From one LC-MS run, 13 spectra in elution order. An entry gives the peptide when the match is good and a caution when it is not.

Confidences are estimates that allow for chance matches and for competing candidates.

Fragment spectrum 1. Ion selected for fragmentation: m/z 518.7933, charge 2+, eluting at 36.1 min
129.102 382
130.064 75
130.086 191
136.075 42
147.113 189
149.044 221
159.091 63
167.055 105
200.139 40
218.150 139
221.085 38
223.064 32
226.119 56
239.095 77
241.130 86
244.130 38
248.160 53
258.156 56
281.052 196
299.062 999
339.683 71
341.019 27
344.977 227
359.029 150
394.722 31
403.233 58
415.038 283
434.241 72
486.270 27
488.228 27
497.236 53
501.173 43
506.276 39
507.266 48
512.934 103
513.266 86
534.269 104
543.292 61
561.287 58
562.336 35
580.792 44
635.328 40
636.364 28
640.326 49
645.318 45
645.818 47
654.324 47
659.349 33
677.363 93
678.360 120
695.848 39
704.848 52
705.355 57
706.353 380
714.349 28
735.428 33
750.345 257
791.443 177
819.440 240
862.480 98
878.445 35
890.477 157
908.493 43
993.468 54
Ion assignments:
y1 147.113
y2 218.150
b2 258.156
b4 486.270
b5 543.292
b6 706.353
b7 819.440
b8 890.477
y1-H2O 129.102
y1-NH3 130.086
y2-H2O 200.139
b2-NH3 241.130
a6 678.360
a7 791.443
a8 862.480
imm. Y 136.075
Sequences that fit:
1) TRVEGYIAK (confidence 99%)
Modified residues: none
Chemical formula: C46H77N13O14
Source protein: Probable aldehyde dehydrogenase (Rv0223c, I6X8S7)
Residues whose order the peaks leave open: T1-R2, V3-E4

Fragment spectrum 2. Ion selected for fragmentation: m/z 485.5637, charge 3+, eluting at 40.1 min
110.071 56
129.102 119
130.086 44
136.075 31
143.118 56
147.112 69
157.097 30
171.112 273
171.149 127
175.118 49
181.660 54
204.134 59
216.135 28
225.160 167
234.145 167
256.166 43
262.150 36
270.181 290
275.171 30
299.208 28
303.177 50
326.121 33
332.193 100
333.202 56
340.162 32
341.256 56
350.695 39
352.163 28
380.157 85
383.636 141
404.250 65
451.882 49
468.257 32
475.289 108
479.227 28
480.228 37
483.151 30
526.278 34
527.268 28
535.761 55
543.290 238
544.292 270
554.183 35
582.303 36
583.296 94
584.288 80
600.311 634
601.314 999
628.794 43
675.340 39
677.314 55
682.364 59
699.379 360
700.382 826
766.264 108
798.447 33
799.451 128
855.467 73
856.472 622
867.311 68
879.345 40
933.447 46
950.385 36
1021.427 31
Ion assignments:
y1 147.112
y2 234.145
y4 404.250
y5 475.289
y9 933.447
y10^2 535.761
y12^2 628.794
y13^2 677.314
y13^3 451.882
b8 867.311
y1-H2O 129.102
y1-NH3 130.086
y2-H2O 216.135
a2 171.112
imm. H 110.071
Sequences that fit:
1) TPDAHDDDIAAVSK (confidence 90%)
Modified residues: none
Chemical formula: C60H95N17O25
Source protein: Copper transporter MctB (mctB, P9WJ83)
Residues whose order the peaks leave open: D3-A4, A11-V12
Probable second peptide in the scan: IGVVGPNGAGK, 2+, precursor 484.78. Ions: y2 204.134, b3 270.181, y3 275.171, y4 332.193, y6 543.290, y7 600.311, y8 699.379, y9 798.447, y10 855.467

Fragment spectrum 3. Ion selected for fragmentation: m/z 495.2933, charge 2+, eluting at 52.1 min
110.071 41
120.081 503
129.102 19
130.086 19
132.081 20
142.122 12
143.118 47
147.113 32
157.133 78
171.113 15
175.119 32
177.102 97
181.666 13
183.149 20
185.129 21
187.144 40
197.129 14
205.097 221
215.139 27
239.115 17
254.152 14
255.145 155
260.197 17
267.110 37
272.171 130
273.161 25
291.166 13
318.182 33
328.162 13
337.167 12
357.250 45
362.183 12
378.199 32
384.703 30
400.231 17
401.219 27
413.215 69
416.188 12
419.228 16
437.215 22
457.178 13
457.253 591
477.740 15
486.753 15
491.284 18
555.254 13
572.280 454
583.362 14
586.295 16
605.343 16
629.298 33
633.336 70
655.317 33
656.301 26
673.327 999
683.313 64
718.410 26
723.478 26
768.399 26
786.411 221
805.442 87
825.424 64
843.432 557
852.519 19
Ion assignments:
y1 147.113
y2 260.197
y3 357.250
y7 723.478
y8 852.519
b2 267.110
b4 437.215
b6 633.336
y1-H2O 129.102
y1-NH3 130.086
b3-H2O 362.183
a2 239.115
a6 605.343
imm. H 110.071
Sequences that fit:
1) HELGPVPIK (confidence 90%)
Modified residues: none
Chemical formula: C46H76N12O12
Source protein: ESX conserved component EccC2. ESX-2 type VII secretion system protein. Possible membrane protein (eccC2, O05450)
Residues whose order the peaks leave open: L3-G4, P5-V6
Probable second peptide in the scan: FGLTDGQPR, 2+, precursor 495.75. Ions: y1 175.119, b2 205.097, y2 272.171, b3 318.182, y3 400.231, b4 419.228, y4 457.253, y5 572.280, y6 673.327, y7 786.411, y8 843.432

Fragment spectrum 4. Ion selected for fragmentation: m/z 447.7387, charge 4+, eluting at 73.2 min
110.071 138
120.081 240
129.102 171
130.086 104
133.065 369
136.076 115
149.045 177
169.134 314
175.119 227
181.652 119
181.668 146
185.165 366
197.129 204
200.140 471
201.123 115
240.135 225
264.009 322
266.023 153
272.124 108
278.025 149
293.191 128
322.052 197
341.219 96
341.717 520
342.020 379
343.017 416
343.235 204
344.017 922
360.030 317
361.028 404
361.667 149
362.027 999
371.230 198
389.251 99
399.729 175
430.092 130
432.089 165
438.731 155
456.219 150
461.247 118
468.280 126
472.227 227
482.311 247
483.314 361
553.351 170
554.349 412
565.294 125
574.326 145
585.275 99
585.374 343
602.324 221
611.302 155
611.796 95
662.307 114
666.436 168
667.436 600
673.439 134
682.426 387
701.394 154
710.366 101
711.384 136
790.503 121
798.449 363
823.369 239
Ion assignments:
y4 456.219
y6^2 361.667
y7 823.369
y11^2 611.302
b2 201.123
b4 371.230
b5 468.280
y1-H2O 129.102
y1-NH3 130.086
b3-H2O 240.135
a4 343.235
imm. H 110.071
Sequences that fit:
1) VTGIPVGDLITHEHGDK (confidence 90%)
Modified residues: none
Chemical formula: C78H126N22O26
Source protein: Possible glyoxalase II (Hydroxyacylglutathione hydrolase) (GLX II) (Rv0634c, I6Y4A5)
Residues whose order the peaks leave open: V1-T2, G3-I4, G7-I10, H12-E13, H14-K17

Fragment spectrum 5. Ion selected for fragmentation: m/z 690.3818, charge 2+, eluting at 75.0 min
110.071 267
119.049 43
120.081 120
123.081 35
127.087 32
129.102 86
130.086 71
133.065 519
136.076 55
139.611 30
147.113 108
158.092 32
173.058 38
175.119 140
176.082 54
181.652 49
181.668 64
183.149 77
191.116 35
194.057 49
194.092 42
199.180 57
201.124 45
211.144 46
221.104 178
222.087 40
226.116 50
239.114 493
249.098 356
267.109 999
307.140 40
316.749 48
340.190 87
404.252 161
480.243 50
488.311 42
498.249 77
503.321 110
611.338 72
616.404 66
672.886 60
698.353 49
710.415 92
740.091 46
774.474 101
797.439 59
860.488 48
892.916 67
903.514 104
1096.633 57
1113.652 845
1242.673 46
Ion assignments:
y1 147.113
y4 404.252
y5 503.321
y6 616.404
y8 774.474
y9 903.514
y11 1113.652
b2 267.109
y1-H2O 129.102
y1-NH3 130.086
y11-NH3 1096.633
b2-H2O 249.098
a2 239.114
int(PI-CO) 183.149
int(PI) 211.144
int(EPI) 340.190
int(PIESAL) 611.338
imm. H 110.071
Sequences that fit:
1) HEPIESALVSGLK (confidence 99%)
Modified residues: none
Chemical formula: C61H102N16O20
Source protein: OXPP cycle protein OpcA (opcA, O06813)
Residues whose order the peaks leave open: H1-E2, P3-I4, S6-A7, S10-L12

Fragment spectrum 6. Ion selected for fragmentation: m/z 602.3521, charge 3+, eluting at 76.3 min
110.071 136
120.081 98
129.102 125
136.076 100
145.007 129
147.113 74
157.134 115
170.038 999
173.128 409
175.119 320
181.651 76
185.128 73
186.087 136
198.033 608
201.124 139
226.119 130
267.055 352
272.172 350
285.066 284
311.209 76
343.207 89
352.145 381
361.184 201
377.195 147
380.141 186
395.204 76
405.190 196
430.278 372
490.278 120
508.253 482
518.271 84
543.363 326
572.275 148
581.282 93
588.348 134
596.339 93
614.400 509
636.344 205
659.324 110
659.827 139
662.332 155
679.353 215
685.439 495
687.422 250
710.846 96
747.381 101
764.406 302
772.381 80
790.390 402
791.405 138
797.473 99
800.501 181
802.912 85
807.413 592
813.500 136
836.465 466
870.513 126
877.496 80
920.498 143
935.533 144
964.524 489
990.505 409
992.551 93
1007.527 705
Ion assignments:
y1 175.119
y4 430.278
y5 543.363
y6 614.400
y7 685.439
y8 813.500
y9 870.513
b9 836.465
b10 935.533
b11 992.551
b13^2 596.339
imm. H 110.071
Sequences that fit:
1) VLIHSATGGVGQAAIAIAR (confidence 90%)
Modified residues: none
Chemical formula: C79H137N25O23
Source protein: Mycocerosic acid synthase-like polyketide synthase (pks5, O53901)
Residues whose order the peaks leave open: V1-G9, A16-A18

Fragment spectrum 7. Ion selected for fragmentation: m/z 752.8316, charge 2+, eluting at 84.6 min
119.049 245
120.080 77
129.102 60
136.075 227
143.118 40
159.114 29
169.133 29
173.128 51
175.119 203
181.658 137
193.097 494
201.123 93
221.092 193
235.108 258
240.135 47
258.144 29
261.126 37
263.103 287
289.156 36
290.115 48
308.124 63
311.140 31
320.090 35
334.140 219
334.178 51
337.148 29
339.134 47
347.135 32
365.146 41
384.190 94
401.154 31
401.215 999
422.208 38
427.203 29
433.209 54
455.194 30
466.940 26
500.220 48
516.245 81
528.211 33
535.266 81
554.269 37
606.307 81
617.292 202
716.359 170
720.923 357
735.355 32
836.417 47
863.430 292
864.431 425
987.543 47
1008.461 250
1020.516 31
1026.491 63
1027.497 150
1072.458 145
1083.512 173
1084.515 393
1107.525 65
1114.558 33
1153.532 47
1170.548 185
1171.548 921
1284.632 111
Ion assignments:
y1 175.119
y4 535.266
y5 606.307
y9 1072.458
b2 263.103
b3 334.140
b4 433.209
y6-H2O 735.355
y9-CH4SO 1008.461
y10-CH4SO 1107.525
a2 235.108
imm. F 120.080
Sequences that fit:
1) DFAVGDM[Oxidation]FATQMR (confidence 99%)
Modified residues: oxidation on M7
Chemical formula: C64H97N17O21S2
Source protein: Possible glyoxalase II (Hydroxyacylglutathione hydrolase) (GLX II) (Rv0634c, I6Y4A5)
Residues whose order the peaks leave open: D1-F2, G5-F8, T10-M12
Probable second peptide in the scan: GYISGYFVTDPER, 2+, precursor 752.36. Ions: b2 221.092, b3 334.178, y3 401.215, y4 516.245, y5 617.292, y6 716.359, y7 863.430, y8 1026.491, y9 1083.512, y10 1170.548

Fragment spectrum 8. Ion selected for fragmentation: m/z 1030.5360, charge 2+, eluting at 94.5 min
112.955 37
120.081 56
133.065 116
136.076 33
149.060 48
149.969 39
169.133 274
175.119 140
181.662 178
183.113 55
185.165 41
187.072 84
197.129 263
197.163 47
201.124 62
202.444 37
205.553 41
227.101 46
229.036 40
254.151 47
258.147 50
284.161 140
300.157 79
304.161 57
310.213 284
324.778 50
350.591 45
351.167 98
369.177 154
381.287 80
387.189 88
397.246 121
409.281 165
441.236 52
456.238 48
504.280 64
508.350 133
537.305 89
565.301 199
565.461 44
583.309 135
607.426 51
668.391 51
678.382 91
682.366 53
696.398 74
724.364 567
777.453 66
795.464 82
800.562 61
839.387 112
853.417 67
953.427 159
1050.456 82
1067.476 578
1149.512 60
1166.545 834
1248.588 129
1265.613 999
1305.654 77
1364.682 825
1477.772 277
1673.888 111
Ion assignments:
y1 175.119
y2 304.161
y4 504.280
y6 724.364
y7 839.387
y8 953.427
y9 1067.476
y10 1166.545
y11 1265.613
y12 1364.682
y13 1477.772
y15 1673.888
b2 187.072
b3 300.157
b4 387.189
b6 583.309
b7 696.398
b8 795.464
y9-NH3 1050.456
y10-NH3 1149.512
y11-NH3 1248.588
b4-H2O 369.177
b6-H2O 565.301
b7-H2O 678.382
b8-H2O 777.453
int(PV-CO) 169.133
int(LS-H2O) 183.113
int(PV) 197.129
int(LS) 201.124
int(GLS) 258.147
int(SPV) 284.161
int(PVI) 310.213
int(LSPV) 397.246
int(PVIV) 409.281
int(PVIVV) 508.350
imm. Y 136.076
Sequences that fit:
1) EGLSPVIVVVNNDGYTVER (confidence 99%)
Modified residues: none
Chemical formula: C90H146N24O31
Source protein: Alpha-keto-acid decarboxylase (kdc, P9WG37)
Residues whose order the peaks leave open: E1-G2, P5-V6, G14-Y15, T16-V17

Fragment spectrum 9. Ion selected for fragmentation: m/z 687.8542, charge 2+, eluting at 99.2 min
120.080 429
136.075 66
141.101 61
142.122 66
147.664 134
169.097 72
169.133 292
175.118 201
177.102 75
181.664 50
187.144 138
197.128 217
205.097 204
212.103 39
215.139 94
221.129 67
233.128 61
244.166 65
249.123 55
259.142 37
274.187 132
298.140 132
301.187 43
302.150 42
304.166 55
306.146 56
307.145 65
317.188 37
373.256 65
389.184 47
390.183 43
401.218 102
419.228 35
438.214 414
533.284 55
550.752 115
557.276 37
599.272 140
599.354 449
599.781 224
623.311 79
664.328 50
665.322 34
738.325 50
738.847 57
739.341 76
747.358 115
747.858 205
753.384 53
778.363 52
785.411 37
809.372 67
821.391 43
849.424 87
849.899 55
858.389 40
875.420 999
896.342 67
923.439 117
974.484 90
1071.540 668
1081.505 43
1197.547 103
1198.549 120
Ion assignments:
y1 175.118
y4 533.284
y5 664.328
y6 778.363
y7 875.420
y7^2 438.214
y8 974.484
y9 1071.540
b2 205.097
b3 304.166
b4 401.218
y7-NH3 858.389
a2 177.102
int(VP-CO) 169.133
int(VP) 197.128
int(PN) 212.103
imm. F 120.080
Sequences that fit:
1) FGVPVPNMTAWR (confidence 99%)
Modified residues: none
Chemical formula: C64H95N17O15S
Source protein: Phospholipase C A (plcA, P9WIB5)
Residues whose order the peaks leave open: F1-G2, T9-W11

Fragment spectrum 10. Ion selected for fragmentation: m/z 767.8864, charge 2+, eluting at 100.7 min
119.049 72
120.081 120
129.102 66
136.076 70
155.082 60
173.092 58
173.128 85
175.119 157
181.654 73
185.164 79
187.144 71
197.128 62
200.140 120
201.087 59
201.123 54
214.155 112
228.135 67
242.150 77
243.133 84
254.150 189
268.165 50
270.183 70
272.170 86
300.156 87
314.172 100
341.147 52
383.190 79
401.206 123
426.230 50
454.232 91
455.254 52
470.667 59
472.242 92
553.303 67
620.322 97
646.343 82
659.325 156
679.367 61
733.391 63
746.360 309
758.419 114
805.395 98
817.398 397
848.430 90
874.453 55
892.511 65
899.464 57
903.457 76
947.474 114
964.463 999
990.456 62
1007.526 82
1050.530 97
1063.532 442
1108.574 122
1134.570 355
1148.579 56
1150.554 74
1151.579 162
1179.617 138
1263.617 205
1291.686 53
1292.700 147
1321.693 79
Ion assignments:
y1 175.119
y2 272.170
y5 659.325
y6 746.360
y7 817.398
y8 964.463
y9 1063.532
y10 1134.570
b4 401.206
b5 472.242
b12 1263.617
b3-H2O 254.150
b4-H2O 383.190
b5-H2O 454.232
b6-H2O 553.303
int(EA-CO) 173.092
int(SI-CO) 173.128
int(EA) 201.087
int(SI) 201.123
int(IE) 243.133
int(EAV) 300.156
int(IEA) 314.172
imm. F 120.081
Sequences that fit:
1) ASIEAVFASWNSPR (confidence 99%)
Modified residues: none
Chemical formula: C69H103N19O21
Source protein: Probable pyruvate, phosphate dikinase PpdK (ppdK, O06579)
Residues whose order the peaks leave open: A1-E4, W10-S12

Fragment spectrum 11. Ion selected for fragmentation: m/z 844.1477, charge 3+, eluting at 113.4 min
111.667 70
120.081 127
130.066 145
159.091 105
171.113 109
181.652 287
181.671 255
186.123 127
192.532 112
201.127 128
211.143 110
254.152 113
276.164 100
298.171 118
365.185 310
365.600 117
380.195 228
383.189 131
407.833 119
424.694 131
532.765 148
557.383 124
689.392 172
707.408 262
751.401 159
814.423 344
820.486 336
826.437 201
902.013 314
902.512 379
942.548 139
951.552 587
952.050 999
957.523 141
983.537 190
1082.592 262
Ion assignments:
b3 380.195
b6 707.408
b7 820.486
b16^2 902.013
b17^2 951.552
y2-H2O 211.143
b6-H2O 689.392
b17-H2O^2 942.548
imm. F 120.081
b16^2 isotope 902.512
b17^2 isotope 952.050
Sequences that fit:
1) EIHLTLIPFALRPTAEVPTTTIP (confidence 60%)

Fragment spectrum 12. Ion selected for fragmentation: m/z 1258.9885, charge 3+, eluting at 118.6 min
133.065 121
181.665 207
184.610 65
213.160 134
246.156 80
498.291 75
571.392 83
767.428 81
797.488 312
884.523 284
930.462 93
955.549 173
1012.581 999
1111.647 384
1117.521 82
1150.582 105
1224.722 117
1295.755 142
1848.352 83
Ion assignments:
y2 246.156
y5 571.392
y7 797.488
y8 884.523
y9 955.549
y10 1012.581
y11 1111.647
y12 1224.722
y13 1295.755
b2 213.160
b5 498.291
b8 767.428
b11 1150.582
Sequences that fit:
1) LVVADPTAYGYLVDLTSAGNDDTGAALVGASPELLVAR (confidence 90%)
Modified residues: none
Chemical formula: C167H268N42O57
Source protein: Putative isochorismate synthase MenF (menF, P9WFW9)
Residues whose order the peaks leave open: L1-V2, V3-D5, P6-A8, Y9-Y11, L12-A25, P32-E33, L34-V36, A37-R38

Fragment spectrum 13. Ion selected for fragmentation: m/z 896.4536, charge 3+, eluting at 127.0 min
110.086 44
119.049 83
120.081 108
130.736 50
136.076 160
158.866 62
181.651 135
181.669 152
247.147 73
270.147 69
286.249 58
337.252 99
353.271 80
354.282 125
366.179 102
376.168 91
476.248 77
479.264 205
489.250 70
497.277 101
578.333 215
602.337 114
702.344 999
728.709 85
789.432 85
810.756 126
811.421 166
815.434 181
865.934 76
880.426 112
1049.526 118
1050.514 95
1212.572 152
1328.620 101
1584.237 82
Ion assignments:
y5 476.248
y7 702.344
y8 815.434
y10 1049.526
y11 1212.572
b6 497.277
b5-H2O 366.179
b6-H2O 479.264
b7-H2O 578.333
int(PAT) 270.147
int(PMF) 376.168
int(PMFLL) 602.337
imm. F 120.081
imm. Y 136.076
Sequences that fit:
1) GGPATIVPMFLLYDYSFLPEGANSK (confidence 90%)
Modified residues: none
Chemical formula: C126H187N27O36S
Source protein: [Acyl-carrier-protein] phosphodiesterase PptH (pptH, I6YEE1)
Residues whose order the peaks leave open: G1-I6, V7-D14, S16-F17, P19-E20, G21-K25

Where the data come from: The sample is from Mycobacterium tuberculosis H37Rv. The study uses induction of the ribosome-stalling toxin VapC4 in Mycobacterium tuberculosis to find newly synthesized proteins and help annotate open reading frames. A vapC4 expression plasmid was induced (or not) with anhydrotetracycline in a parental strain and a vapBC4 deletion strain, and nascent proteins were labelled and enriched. Proteolytic enzyme: trypsin. Instrument used: Orbitrap Eclipse.